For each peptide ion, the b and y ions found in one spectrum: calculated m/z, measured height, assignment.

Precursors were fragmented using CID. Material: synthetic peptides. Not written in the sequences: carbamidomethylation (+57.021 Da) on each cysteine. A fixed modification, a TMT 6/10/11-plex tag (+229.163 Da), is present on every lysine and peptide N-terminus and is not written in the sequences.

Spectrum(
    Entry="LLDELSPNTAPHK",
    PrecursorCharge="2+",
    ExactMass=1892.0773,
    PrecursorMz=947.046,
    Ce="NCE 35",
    peakList=[
    (343.254, 7, "b1"),
    (376.276, 30, "y1"),
    (456.338, 7, "b2"),
    (513.335, 12, "y2"),
    (571.365, 64, "b3"),
    (610.387, 100, "y3"),
    (661.867, 2, "y10++"),
    (681.424, 13, "y4"),
    (700.408, 31, "b4"),
    (719.380, 1, "y11++"),
    (759.412, 5, "b12++"),
    (775.922, 4, "y12++"),
    (782.472, 6, "y5"),
    (813.492, 37, "b5"),
    (896.515, 7, "y6"),
    (900.524, 51, "b6"),
    (993.568, 56, "y7"),
    (997.577, 2, "b7"),
    (1080.600, 30, "y8"),
    (1111.620, 7, "b8"),
    (1193.684, 14, "y9"),
    (1212.667, 13, "b9"),
    (1283.704, 29, "b10"),
    (1322.727, 29, "y10"),
    (1437.754, 7, "y11"),
    (1517.816, 6, "b12"),
    (1550.838, 4, "y12")
]
)

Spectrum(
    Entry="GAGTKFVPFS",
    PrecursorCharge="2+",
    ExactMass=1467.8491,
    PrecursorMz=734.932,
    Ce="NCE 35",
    peakList=[
    (287.192, 1, "b1"),
    (350.171, 6, "y3"),
    (358.229, 2, "b2"),
    (415.250, 1, "b3"),
    (437.282, 11, "b5++"),
    (510.816, 47, "b6++"),
    (516.298, 2, "b4"),
    (527.810, 4, "y7++"),
    (560.350, 100, "b7++"),
    (608.876, 4, "b8++"),
    (682.411, 27, "b9++"),
    (873.556, 2, "b5"),
    (953.566, 1, "y6"),
    (1020.624, 7, "b6"),
    (1111.635, 2, "y8"),
    (1119.693, 22, "b7")
]
)

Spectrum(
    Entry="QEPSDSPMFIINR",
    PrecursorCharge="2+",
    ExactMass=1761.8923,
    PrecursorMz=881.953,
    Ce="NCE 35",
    peakList=[
    (289.162, 2, "y2"),
    (358.229, 15, "b1"),
    (402.246, 3, "y3"),
    (487.271, 40, "b2"),
    (489.265, 2, "y8++"),
    (515.330, 2, "y4"),
    (662.398, 3, "y5"),
    (671.356, 3, "b4"),
    (703.343, 2, "y12++"),
    (786.383, 94, "b5"),
    (793.439, 1, "y6"),
    (873.415, 28, "b6"),
    (890.492, 8, "y7"),
    (977.524, 100, "y8"),
    (1092.551, 3, "y9"),
    (1101.508, 4, "b8"),
    (1179.583, 1, "y10"),
    (1248.577, 7, "b9"),
    (1276.635, 59, "y11"),
    (1361.661, 7, "b10"),
    (1405.678, 16, "y12"),
    (1474.745, 3, "b11"),
    (1588.788, 6, "b12")
]
)

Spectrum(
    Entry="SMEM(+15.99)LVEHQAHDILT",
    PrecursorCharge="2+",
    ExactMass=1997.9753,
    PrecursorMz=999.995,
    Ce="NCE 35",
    peakList=[
    (448.243, 2, "b2"),
    (577.285, 4, "b3"),
    (598.320, 5, "y5"),
    (601.791, 1, "b8++"),
    (665.820, 5, "b9++"),
    (669.357, 7, "y6"),
    (701.339, 7, "b10++"),
    (724.321, 5, "b4"),
    (769.868, 17, "b11++"),
    (797.415, 5, "y7"),
    (827.382, 85, "b12++"),
    (837.405, 4, "b5"),
    (883.924, 84, "b13++"),
    (934.474, 10, "y8"),
    (936.473, 12, "b6"),
    (940.466, 100, "b14++"),
    (1063.517, 4, "y9"),
    (1065.516, 8, "b7"),
    (1162.585, 2, "y10"),
    (1202.575, 8, "b8"),
    (1275.669, 2, "y11"),
    (1330.633, 6, "b9"),
    (1401.670, 8, "b10"),
    (1422.705, 1, "y12"),
    (1653.756, 2, "b12")
]
)

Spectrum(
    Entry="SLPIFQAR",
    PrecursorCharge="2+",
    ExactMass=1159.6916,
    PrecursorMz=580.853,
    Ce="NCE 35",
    peakList=[
    (175.119, 11, "y1"),
    (246.156, 2, "y2"),
    (317.202, 40, "b1"),
    (317.687, 4, "y5++"),
    (374.215, 4, "y3"),
    (422.756, 1, "y7++"),
    (430.286, 47, "b2"),
    (521.283, 7, "y4"),
    (527.339, 5, "b3"),
    (634.367, 4, "y5"),
    (640.423, 68, "b4"),
    (731.420, 100, "y6"),
    (787.492, 38, "b5"),
    (844.504, 26, "y7"),
    (915.550, 32, "b6"),
    (986.587, 27, "b7")
]
)

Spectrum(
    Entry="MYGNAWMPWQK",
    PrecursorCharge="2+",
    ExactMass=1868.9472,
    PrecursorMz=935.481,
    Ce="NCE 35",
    peakList=[
    (361.211, 9, "b1"),
    (376.276, 16, "y1"),
    (504.334, 9, "y2"),
    (524.274, 8, "b2"),
    (581.295, 4, "b3"),
    (690.414, 8, "y3"),
    (695.338, 18, "b4"),
    (755.379, 1, "y10++"),
    (766.376, 28, "b5"),
    (787.466, 100, "y4"),
    (918.507, 38, "y5"),
    (952.455, 33, "b6"),
    (1083.495, 49, "b7"),
    (1104.586, 14, "y6"),
    (1175.623, 7, "y7"),
    (1180.548, 2, "b8"),
    (1289.666, 3, "y8"),
    (1346.688, 7, "y9"),
    (1366.627, 3, "b9"),
    (1494.686, 6, "b10"),
    (1509.751, 8, "y10")
]
)

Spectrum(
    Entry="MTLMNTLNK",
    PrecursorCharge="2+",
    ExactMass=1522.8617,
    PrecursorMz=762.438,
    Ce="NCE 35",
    peakList=[
    (361.211, 45, "b1"),
    (376.276, 61, "y1"),
    (462.258, 45, "b2"),
    (475.271, 2, "y6++"),
    (490.319, 68, "y2"),
    (531.813, 5, "y7++"),
    (575.342, 78, "b3"),
    (582.336, 1, "y8++"),
    (603.403, 42, "y3"),
    (704.450, 63, "y4"),
    (706.383, 76, "b4"),
    (818.493, 85, "y5"),
    (820.426, 51, "b5"),
    (921.474, 40, "b6"),
    (949.534, 100, "y6"),
    (1034.558, 33, "b7"),
    (1062.618, 47, "y7"),
    (1148.600, 34, "b8"),
    (1163.666, 78, "y8")
]
)

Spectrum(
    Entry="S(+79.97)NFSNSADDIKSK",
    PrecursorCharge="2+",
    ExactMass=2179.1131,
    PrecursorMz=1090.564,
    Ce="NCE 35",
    peakList=[
    (376.276, 100, "y1"),
    (463.308, 3, "y2"),
    (658.280, 2, "b3"),
    (745.312, 2, "b4"),
    (761.927, 4, "y10++"),
    (820.566, 6, "y3"),
    (859.355, 3, "b5"),
    (892.483, 6, "y12++"),
    (902.930, 40, "b12++"),
    (933.650, 73, "y4"),
    (946.387, 4, "b6"),
    (1017.424, 3, "b7"),
    (1048.677, 22, "y5"),
    (1132.451, 9, "b8"),
    (1163.704, 3, "y6"),
    (1234.741, 1, "y7"),
    (1247.478, 9, "b9"),
    (1321.773, 3, "y8"),
    (1360.562, 1, "b10"),
    (1435.816, 2, "y9"),
    (1522.848, 2, "y10"),
    (1669.916, 1, "y11"),
    (1783.959, 1, "y12")
]
)